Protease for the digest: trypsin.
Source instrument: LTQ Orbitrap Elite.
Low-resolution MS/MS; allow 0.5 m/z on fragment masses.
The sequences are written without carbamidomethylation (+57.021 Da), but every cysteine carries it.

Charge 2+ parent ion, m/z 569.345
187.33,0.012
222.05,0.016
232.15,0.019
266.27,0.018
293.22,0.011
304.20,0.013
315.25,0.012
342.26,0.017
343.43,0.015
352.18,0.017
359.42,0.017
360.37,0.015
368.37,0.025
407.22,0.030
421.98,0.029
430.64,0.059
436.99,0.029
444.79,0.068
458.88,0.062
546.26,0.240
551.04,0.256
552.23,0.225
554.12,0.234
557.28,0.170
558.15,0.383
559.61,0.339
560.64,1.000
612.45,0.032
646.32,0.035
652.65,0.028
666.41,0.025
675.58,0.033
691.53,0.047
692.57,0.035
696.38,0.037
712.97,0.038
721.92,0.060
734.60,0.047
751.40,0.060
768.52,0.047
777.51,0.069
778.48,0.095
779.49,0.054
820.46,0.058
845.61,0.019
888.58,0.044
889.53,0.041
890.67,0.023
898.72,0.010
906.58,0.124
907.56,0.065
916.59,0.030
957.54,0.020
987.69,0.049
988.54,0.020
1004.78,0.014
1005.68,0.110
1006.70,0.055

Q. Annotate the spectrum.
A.
407.22 y4
560.64 precursor-H2O 2+
691.53 y7
778.48 y8
779.49 y8 13C
845.61 b8
906.58 y9
907.56 y9 13C
916.59 b9
1005.68 y10
1006.70 y10 13C

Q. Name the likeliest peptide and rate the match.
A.
1. K[Label:2H(4)]VQSGNINAAK[Label:2H(4)]: confident

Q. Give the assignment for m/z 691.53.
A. At m/z 691.53: y7, corresponding to the last 7 residues (GNINAAK), charge 1+.